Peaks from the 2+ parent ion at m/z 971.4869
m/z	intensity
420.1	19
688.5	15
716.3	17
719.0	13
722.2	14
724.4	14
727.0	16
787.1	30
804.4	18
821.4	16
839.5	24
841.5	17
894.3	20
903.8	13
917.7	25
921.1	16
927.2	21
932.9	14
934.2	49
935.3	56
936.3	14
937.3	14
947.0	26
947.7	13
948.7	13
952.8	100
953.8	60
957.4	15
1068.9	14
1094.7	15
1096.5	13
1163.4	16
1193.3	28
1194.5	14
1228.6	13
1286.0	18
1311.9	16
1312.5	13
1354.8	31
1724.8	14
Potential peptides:
#1 FLVEVQNEHNVSEAQAK - 90%
Modifications: none
Formula: C84H132N24O29
Calculated monoisotopic mass: 1940.9592 Da
Precursor error: +0.0 ppm
Intensity explained: 12%
Organism: Ceratopteris richardii
Observed mass: 1940.959 Da
Matched peaks:
420.1	19	?
688.5	15	a6
716.3	17	b6
719.0	13	?
722.2	14	?
724.4	14	?
727.0	16	?
787.1	30	?
804.4	18	?
821.4	16	?
839.5	24	?
841.5	17	y15^2+
894.3	20	?
903.8	13	?
917.7	25	?
921.1	16	?
927.2	21	?
932.9	14	?
934.2	49	?
935.3	56	?
936.3	14	?
937.3	14	?
947.0	26	?
947.7	13	?
948.7	13	?
952.8	100	?
953.8	60	?
957.4	15	?
1068.9	14	?
1094.7	15	?
1096.5	13	b9
1163.4	16	?
1193.3	28	?
1194.5	14	?
1228.6	13	?
1286.0	18	?
1311.9	16	?
1312.5	13	?
1354.8	31	y12
1724.8	14	b15

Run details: Sample organism: Ceratopteris richardii. Sample details: run type: fraction series; material: frond extract; extract: native extract, size exclusion chromatography. The proteins had been digested by trypsin. What were the spectra measured on? Orbitrap Fusion. MS2 resolution: low (0.5 m/z tolerance).